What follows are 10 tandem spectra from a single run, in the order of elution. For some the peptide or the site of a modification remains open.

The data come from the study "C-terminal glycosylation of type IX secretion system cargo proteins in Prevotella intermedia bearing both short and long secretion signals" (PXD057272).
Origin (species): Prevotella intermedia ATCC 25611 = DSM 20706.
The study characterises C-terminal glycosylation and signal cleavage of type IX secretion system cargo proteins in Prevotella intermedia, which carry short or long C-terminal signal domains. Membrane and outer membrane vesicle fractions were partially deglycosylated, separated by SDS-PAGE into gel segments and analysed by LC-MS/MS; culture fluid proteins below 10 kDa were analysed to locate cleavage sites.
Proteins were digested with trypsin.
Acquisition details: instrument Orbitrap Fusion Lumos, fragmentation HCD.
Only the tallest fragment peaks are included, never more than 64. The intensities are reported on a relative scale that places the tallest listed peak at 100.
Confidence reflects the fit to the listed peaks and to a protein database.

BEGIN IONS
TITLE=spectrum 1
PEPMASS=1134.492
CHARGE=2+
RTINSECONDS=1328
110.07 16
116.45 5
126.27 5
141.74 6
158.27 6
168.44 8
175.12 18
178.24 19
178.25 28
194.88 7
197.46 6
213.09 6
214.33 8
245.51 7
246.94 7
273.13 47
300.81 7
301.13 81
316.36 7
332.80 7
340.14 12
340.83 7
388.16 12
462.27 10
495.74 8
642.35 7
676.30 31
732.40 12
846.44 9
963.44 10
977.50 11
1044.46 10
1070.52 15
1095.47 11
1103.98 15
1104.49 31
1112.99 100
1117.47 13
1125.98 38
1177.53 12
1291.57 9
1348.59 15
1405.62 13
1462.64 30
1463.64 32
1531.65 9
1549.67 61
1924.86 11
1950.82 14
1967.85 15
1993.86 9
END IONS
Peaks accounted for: no assignments
Best hit: no reliable match

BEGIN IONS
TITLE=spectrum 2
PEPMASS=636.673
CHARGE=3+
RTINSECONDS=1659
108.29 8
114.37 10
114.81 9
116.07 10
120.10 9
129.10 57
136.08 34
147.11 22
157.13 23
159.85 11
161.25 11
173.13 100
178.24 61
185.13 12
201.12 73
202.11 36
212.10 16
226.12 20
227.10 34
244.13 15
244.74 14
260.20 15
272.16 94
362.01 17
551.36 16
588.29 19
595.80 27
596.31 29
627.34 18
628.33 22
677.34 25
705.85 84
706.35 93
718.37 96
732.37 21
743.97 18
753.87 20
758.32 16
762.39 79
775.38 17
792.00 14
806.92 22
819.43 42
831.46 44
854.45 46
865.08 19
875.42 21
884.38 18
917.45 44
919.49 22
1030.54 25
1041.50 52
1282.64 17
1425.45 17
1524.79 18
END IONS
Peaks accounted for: no assignments
Best hit: unassigned

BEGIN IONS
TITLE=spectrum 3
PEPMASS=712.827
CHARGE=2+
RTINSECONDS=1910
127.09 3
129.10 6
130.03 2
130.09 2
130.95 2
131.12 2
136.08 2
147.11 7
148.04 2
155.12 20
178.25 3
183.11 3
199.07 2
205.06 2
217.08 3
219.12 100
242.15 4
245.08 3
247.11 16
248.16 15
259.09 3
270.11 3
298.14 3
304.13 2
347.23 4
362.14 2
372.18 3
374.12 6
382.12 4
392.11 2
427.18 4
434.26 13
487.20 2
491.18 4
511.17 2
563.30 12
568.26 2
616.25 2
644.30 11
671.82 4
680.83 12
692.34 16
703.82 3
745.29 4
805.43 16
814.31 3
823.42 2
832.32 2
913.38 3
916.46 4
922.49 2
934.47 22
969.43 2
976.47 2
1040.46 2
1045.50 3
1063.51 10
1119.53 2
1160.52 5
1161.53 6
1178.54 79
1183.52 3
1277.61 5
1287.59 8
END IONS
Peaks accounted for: 147.11: y1, 347.23: y3, 434.26: y4, 563.30: y5, 692.34: y6, 129.10: y1-H2O, 130.09: y1-NH3, 1277.61: y11-H2O, 491.18: b4-NH3, 703.82: precursor-H2O++, 136.08: imm(Y)
Best hit: EYNTPQEESSLK [80%]; none of these [20%]

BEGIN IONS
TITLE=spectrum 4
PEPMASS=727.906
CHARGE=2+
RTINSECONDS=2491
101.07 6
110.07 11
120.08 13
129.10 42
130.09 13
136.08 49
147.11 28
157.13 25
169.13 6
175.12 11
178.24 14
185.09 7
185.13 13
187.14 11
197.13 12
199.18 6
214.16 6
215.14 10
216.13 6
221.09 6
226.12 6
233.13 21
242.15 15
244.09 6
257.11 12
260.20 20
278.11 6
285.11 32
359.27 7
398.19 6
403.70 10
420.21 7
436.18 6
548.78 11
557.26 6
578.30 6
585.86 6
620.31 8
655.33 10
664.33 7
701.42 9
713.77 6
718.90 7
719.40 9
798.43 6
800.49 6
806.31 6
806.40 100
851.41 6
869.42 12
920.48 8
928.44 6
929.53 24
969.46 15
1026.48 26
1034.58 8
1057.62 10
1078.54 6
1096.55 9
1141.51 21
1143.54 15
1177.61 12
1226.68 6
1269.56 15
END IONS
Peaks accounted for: no assignments
Best hit: unassigned

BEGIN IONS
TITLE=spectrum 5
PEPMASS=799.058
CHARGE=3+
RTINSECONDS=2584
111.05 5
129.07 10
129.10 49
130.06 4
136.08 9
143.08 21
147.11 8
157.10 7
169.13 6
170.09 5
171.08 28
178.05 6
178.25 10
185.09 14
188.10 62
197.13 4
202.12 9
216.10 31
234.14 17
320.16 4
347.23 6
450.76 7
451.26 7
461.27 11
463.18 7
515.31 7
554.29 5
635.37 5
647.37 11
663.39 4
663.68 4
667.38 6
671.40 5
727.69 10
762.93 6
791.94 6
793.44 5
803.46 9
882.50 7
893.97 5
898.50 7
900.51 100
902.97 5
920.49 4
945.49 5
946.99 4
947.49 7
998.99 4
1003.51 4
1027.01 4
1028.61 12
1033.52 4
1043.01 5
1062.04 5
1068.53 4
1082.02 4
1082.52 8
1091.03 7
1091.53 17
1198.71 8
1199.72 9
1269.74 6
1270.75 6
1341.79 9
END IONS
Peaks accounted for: no assignments
Best hit: unidentified

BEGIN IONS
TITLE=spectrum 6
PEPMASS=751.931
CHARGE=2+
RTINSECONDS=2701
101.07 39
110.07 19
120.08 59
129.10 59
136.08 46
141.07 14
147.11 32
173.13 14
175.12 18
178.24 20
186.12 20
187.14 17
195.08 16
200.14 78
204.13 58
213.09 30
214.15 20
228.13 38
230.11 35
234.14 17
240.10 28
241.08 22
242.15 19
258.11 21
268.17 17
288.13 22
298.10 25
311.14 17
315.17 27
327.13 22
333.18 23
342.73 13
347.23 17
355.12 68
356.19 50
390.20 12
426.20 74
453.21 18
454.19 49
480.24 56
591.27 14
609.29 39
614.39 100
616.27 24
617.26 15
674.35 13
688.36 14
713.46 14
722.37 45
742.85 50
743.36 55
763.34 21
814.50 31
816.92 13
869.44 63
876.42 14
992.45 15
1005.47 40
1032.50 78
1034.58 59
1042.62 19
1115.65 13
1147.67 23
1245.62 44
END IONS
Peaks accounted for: no assignments
Best hit: not identified

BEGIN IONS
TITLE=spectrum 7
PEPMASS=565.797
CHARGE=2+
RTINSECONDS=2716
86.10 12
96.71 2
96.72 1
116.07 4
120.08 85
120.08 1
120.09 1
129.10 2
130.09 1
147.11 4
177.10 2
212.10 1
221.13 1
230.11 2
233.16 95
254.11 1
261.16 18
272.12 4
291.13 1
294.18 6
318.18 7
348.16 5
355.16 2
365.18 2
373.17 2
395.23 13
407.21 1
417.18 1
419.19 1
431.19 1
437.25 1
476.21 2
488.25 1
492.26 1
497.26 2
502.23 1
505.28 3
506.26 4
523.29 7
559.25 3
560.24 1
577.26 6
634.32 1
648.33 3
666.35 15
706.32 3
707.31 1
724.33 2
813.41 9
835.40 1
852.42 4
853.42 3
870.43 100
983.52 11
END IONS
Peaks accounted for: 147.11: y1, 294.18: y2, 395.23: y3, 870.43: y8, 261.16: b2, 505.28: b4, 129.10: y1-H2O, 130.09: y1-NH3, 852.42: y8-H2O, 233.16: a2, 476.21: internal-PFSGS, 577.26: internal-PFSGST, 86.10: imm(L/I), 120.08: imm(F)
Best hit: IFPFSGSTFK [65%]; none of these [35%]

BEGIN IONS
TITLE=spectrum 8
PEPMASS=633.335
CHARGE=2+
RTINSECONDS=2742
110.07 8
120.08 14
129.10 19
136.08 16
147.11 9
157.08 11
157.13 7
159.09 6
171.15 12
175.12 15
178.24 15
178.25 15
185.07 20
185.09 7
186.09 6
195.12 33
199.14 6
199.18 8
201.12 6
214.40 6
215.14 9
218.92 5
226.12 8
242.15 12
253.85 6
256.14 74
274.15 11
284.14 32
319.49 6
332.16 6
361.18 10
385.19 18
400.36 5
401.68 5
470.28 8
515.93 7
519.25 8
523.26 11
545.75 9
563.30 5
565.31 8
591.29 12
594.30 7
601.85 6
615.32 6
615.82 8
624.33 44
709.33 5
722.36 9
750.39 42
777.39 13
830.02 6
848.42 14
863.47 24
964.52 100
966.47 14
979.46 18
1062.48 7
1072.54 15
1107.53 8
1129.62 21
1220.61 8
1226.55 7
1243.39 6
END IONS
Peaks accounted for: no assignments
Best hit: no confident match

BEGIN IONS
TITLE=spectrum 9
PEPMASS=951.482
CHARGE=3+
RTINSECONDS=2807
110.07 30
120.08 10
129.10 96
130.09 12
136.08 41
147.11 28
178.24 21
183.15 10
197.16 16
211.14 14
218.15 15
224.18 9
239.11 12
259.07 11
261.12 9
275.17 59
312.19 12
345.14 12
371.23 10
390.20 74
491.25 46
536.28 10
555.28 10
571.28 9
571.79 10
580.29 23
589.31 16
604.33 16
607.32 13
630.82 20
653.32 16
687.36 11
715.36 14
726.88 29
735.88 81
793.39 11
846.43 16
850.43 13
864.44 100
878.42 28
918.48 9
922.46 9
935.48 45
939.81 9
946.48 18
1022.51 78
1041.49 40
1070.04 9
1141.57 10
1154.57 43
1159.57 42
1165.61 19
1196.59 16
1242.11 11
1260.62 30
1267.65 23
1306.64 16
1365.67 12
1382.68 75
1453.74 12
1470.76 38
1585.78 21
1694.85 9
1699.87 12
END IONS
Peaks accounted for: 147.11: y1, 1267.65: y11, 846.43: y23+++, 946.48: b10, 555.28: b11++, 1585.78: b15, 793.39: b15++, 1196.59: b22++, 129.10: y1-H2O, 130.09: y1-NH3, 1260.62: y23-NH3++, 120.08: imm(F), 136.08: imm(Y)
Best hit: LSDTGSGIKSYEAYIDGKFVLFEQGK [25%]; none of these [75%]

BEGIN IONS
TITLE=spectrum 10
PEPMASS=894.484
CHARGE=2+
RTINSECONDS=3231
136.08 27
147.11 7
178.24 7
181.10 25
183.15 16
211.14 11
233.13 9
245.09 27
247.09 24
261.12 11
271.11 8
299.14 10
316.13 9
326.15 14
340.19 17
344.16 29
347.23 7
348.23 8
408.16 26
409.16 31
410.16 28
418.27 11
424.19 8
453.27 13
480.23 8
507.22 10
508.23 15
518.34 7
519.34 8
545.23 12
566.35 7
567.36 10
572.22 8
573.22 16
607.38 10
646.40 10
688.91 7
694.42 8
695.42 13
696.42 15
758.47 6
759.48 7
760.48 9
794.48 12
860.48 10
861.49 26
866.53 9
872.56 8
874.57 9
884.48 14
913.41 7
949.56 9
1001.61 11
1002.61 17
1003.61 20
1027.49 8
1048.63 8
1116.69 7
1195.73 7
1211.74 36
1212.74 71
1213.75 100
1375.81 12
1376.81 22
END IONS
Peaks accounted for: no assignments
Best hit: not identified